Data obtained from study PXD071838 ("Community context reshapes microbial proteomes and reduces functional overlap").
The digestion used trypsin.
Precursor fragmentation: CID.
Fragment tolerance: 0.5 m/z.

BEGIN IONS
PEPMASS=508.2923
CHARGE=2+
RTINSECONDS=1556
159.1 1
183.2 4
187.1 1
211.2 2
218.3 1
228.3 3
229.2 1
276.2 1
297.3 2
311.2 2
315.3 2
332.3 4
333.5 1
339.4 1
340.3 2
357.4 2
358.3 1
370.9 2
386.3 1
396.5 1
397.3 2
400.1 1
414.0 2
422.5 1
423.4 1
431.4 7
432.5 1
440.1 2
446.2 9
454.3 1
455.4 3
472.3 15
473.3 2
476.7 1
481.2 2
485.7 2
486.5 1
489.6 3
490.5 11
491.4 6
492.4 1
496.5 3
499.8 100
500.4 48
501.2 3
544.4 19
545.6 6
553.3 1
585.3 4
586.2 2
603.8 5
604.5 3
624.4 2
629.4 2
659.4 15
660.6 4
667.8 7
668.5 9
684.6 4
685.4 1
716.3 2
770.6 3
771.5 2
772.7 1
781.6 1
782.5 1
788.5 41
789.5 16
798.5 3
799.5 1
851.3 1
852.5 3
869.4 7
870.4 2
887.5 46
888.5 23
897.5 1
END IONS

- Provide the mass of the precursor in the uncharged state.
  The m/z less the proton mass (1.00728), all multiplied by 2, is 1014.570 Da.

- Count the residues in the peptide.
  The peptide is 9 residues long.

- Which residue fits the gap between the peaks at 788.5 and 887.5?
  The step is 99.0; valine (V) has residue mass 99.1 and matches it.

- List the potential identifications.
  KVEDIVNAK, 99%

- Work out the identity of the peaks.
  228.3 = b2, 315.3 = y3-17, 332.3 = y3, 340.3 = b3-17, 357.4 = b3, 431.4 = y4, 432.5 = y4 isotope, 455.4 = b4-17, 472.3 = b4, 473.3 = b4 isotope, 499.8 = prec-18^2+, 544.4 = y5, 545.6 = y5 isotope, 585.3 = b5, 586.2 = b5 isotope, 659.4 = y6, 660.6 = y6 isotope, 684.6 = b6, 685.4 = b6 isotope, 788.5 = y7, 789.5 = y7 isotope, 798.5 = b7, 799.5 = b7 isotope, 852.5 = b8-17, 887.5 = y8, 888.5 = y8 isotope